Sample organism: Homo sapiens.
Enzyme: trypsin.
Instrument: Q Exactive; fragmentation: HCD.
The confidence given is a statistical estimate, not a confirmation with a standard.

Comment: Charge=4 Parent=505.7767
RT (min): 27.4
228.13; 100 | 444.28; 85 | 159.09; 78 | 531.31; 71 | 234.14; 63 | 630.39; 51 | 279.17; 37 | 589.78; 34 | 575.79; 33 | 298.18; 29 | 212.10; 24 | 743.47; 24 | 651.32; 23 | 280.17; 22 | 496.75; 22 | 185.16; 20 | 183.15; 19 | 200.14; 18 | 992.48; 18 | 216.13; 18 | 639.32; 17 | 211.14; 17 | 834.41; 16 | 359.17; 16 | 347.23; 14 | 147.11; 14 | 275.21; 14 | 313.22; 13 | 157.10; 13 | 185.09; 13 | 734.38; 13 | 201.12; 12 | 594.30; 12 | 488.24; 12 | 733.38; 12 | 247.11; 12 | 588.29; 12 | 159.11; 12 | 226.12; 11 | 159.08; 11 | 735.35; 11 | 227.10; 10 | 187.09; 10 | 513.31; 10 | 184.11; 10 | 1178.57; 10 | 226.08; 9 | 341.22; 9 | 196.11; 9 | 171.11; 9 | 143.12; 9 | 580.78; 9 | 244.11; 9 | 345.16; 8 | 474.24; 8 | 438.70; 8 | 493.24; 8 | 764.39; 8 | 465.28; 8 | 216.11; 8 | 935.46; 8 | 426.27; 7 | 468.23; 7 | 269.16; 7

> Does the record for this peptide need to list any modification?
No reportable modification.

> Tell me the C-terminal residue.
Residue: lysine (K).

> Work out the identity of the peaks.
- y4, 444.28
- immonium W, 159.09
- y5, 531.31
- y2, 234.14
- y6, 630.39
- b11 2+, 589.78
- SPL internal, 298.18
- b3, 212.10
- y7, 743.47
- SPL-H2O internal, 280.17
- b10 2+, 496.75
- PL-CO internal, 183.15
- b10, 992.48
- y2-H2O, 216.13
- b12 2+, 639.32
- PL internal, 211.14
- b8, 834.41
- b7-H2O 2+, 359.17
- y3, 347.23
- y1, 147.11
- SP-CO internal, 157.10
- SP internal, 185.09
- VT internal, 201.12
- b10-NH3 2+, 488.24
- b6-H2O, 588.29
- b5-H2O 2+, 226.12
- TG internal, 159.08
- b7, 735.35
- PE internal, 227.10
- y5-H2O, 513.31
- a3, 184.11
- b11, 1178.57
- b11-H2O 2+, 580.78
- GW internal, 244.11
- TGW internal, 345.16
- GW-CO internal, 216.11
- b9, 935.46
- y4-H2O, 426.27
- b9 2+, 468.23

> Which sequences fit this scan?
GGPEKHEVTGWVLVSPLSK
Est. probability: 99%
Also possible: none found

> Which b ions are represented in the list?
b3, b7, b8, b9, b10, b11 and b12.